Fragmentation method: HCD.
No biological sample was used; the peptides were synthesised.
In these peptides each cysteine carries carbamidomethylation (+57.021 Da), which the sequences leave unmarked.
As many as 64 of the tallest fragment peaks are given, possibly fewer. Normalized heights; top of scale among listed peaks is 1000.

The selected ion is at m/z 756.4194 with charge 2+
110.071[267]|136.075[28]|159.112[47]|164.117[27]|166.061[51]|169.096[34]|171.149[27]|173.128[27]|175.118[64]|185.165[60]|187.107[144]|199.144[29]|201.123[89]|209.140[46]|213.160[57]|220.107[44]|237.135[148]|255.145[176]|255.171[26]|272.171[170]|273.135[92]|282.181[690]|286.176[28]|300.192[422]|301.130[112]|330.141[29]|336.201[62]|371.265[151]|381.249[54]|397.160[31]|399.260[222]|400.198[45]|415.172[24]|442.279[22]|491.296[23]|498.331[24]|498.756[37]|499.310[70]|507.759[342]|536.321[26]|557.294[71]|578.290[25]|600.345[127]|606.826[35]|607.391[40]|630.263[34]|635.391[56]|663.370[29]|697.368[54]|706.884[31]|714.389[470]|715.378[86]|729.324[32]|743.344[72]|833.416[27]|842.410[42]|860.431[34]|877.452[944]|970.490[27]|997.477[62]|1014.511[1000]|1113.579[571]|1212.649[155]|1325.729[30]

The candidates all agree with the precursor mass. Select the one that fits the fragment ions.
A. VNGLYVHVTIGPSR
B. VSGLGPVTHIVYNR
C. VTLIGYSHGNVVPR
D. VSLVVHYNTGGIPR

(D)

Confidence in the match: 99%
Interpreted peaks: 110.071 (immonium H), 136.075 (immonium Y), 159.112 (a2), 169.096 (b2-H2O), 171.149 (VV-CO internal), 173.128 (SL-CO internal), 175.118 (y1), 185.165 (LV-CO internal), 187.107 (b2), 199.144 (VV internal), 201.123 (SL internal), 209.140 (VH-CO internal), 213.160 (LV internal), 237.135 (VH internal), 255.145 (y2-NH3), 272.171 (y2), 273.135 (HY-CO internal), 282.181 (b3-H2O), 300.192 (b3), 301.130 (HY internal), 330.141 (NTGG internal), 336.201 (VVH internal), 371.265 (a4), 381.249 (b4-H2O), 399.260 (b4), 400.198 (VHY internal), 415.172 (HYN internal), 442.279 (y4), 498.331 (b5), 498.756 (b9-NH3++), 507.759 (y9++), 557.294 (y10++), 600.345 (y6), 606.826 (y11++), 607.391 (a6), 635.391 (b6), 663.370 (y12++), 697.368 (y7-NH3), 706.884 (y13++), 714.389 (y7), 860.431 (y8-NH3), 877.452 (y8), 997.477 (y9-NH3), 1014.511 (y9), 1113.579 (y10), 1212.649 (y11), 1325.729 (y12)